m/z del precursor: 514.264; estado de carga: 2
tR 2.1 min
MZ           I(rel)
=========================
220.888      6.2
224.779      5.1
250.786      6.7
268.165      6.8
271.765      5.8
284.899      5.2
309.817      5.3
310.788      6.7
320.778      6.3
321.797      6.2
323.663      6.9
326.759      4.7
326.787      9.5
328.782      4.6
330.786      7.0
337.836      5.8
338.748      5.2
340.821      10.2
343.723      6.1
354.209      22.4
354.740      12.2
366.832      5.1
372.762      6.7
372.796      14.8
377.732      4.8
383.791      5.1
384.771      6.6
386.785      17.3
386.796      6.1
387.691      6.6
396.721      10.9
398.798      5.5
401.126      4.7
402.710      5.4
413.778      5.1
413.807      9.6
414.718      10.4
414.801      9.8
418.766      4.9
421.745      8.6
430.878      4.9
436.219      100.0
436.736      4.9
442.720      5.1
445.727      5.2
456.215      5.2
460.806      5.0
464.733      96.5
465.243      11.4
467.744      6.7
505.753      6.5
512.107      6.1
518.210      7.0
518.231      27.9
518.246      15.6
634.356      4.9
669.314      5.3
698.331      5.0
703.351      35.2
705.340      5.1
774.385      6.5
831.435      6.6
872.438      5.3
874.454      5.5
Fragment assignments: y6²⁺ = 323.66, y8²⁺ = 387.69, y9²⁺ = 436.22, y10-NH3²⁺ = 456.22, y10²⁺ = 464.73, b10-H2O²⁺ = 467.74, precursor-NH3²⁺ = 505.75, y5 = 518.23, y7 = 703.35, y8 = 774.39
Rank 1: VGPAGKNGDRG (90%)
Modifications: none
Matched intensity: 43%
Protein match: Collagen alpha-1(I) chain (Col1a1, P11087)
Position in protein: 1046-1056
Taxon: Mus musculus

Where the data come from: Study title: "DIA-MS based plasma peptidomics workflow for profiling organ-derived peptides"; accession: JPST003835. The sample derives from Mus musculus. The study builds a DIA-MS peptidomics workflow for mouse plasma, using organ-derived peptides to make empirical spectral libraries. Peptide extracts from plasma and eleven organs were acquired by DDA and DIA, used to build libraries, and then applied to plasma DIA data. Experimental condition: material: kidney; extract: endogenous peptide extract. Note that the peptides were measured with no protease digestion. The measurements were made on timsTOF HT.